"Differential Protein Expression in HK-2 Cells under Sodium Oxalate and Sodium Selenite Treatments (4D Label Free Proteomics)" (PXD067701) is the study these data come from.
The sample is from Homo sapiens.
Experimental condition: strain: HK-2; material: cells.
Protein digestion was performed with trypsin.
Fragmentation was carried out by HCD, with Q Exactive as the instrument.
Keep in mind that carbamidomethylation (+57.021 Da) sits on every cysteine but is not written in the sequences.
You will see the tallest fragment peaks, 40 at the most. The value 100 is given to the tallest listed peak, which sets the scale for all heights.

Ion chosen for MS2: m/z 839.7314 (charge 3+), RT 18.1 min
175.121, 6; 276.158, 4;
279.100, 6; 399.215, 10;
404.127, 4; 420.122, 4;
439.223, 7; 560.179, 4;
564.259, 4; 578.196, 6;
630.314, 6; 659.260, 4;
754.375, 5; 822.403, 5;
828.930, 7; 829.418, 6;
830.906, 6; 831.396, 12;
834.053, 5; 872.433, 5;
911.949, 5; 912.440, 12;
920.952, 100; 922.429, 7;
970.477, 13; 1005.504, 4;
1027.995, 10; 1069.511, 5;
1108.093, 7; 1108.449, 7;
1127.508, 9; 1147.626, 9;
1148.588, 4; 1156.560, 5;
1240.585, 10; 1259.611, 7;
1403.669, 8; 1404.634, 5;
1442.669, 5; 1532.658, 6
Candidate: SAGSCDVPSPFNHRPGSHLDSHR [highly likely, 90%]
Calculated monoisotopic mass: 2516.1364 Da
Backbone bonds with an ion: 8 of 22
Source protein: Drebrin (DBN1, Q16643)
Residues: 304-326
Residues the ladder does not order: S1-C5, P10-R14, P15-D20, S21-H22
Marked peaks: [(175.121, "y1"), (399.215, "y3"), (1005.504, "y9"), (828.930, "y14++"), (872.433, "y15++"), (920.952, "y16++"), (970.477, "y17++"), (1027.995, "y18++"), (578.196, "b6"), (911.949, "y16-H2O++"), (912.440, "y16-NH3++"), (560.179, "b6-H2O"), (659.260, "b7-H2O"), (834.053, "parent-NH3+++"), (420.122, "internal GSCD")]